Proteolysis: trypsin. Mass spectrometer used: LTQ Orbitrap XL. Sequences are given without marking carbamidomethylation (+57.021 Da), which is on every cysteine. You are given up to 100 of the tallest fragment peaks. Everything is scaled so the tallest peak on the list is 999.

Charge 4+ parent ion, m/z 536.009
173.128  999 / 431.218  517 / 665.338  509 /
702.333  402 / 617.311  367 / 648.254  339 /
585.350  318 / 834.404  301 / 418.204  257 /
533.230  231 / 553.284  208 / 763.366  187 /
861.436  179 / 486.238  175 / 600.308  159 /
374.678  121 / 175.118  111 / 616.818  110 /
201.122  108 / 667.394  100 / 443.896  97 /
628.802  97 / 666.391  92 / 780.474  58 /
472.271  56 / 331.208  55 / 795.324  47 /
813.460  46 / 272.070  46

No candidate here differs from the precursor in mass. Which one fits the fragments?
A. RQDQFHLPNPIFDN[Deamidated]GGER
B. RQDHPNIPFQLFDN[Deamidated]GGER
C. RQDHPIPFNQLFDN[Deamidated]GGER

RQDHPNIPFQLFDN[Deamidated]GGER, candidate B.

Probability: 99%
Assigned peaks:
- 175.118: y1
- 418.204: y4
- 533.230: y5
- 648.254: y6
- 795.324: y7
- 374.678: b6++
- 861.436: b7
- 431.218: b7++
- 553.284: b9++
- 617.311: b10++
- 665.338: b11-NH3++